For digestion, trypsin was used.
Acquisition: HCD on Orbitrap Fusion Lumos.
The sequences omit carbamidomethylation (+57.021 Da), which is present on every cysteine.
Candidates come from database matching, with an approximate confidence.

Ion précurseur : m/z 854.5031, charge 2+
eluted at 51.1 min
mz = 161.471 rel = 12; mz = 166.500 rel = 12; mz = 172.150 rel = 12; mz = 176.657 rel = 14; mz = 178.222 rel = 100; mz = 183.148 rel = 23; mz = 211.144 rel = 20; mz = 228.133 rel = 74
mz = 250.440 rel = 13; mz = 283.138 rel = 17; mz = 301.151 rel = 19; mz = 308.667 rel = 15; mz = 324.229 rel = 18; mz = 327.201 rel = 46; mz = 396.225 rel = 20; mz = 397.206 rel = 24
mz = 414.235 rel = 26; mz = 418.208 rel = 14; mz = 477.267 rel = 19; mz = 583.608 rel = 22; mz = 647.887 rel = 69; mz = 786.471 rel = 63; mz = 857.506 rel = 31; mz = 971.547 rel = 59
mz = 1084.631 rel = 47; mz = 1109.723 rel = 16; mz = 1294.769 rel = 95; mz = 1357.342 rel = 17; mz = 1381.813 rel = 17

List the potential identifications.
{"INVSPIINAPLVTTGAK": "secure"}

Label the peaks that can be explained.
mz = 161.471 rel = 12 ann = n/a; mz = 166.500 rel = 12 ann = n/a; mz = 172.150 rel = 12 ann = n/a; mz = 176.657 rel = 14 ann = n/a; mz = 178.222 rel = 100 ann = n/a; mz = 183.148 rel = 23 ann = internal PI-CO; mz = 211.144 rel = 20 ann = internal PI; mz = 228.133 rel = 74 ann = b2
mz = 250.440 rel = 13 ann = n/a; mz = 283.138 rel = 17 ann = internal NAP; mz = 301.151 rel = 19 ann = internal NVS; mz = 308.667 rel = 15 ann = n/a; mz = 324.229 rel = 18 ann = internal PII; mz = 327.201 rel = 46 ann = b3; mz = 396.225 rel = 20 ann = b4-H2O; mz = 397.206 rel = 24 ann = b4-NH3
mz = 414.235 rel = 26 ann = b4; mz = 418.208 rel = 14 ann = n/a; mz = 477.267 rel = 19 ann = y5; mz = 583.608 rel = 22 ann = n/a; mz = 647.887 rel = 69 ann = y13^2; mz = 786.471 rel = 63 ann = y8; mz = 857.506 rel = 31 ann = y9; mz = 971.547 rel = 59 ann = y10
mz = 1084.631 rel = 47 ann = y11; mz = 1109.723 rel = 16 ann = n/a; mz = 1294.769 rel = 95 ann = y13; mz = 1357.342 rel = 17 ann = n/a; mz = 1381.813 rel = 17 ann = y14